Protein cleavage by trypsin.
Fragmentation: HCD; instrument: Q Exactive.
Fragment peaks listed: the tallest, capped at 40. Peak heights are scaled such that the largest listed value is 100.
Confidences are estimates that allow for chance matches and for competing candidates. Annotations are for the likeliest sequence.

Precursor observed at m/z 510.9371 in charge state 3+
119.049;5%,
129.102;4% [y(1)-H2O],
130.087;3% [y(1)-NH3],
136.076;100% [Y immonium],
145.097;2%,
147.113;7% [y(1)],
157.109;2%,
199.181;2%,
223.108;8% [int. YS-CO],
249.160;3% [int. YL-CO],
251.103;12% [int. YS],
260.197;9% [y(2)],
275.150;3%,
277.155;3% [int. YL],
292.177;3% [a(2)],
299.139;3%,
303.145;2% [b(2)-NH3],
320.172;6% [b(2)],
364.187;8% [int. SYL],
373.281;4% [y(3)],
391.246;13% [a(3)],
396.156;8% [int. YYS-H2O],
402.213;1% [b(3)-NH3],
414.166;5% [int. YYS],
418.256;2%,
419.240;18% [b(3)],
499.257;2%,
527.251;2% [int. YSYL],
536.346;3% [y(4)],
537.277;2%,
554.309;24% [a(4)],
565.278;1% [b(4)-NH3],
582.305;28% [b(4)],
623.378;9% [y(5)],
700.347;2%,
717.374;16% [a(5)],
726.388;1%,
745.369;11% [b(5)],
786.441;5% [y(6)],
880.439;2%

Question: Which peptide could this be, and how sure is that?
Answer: RYVYYYSYLLK
Posterior probability: 0.99
Not ruled out: -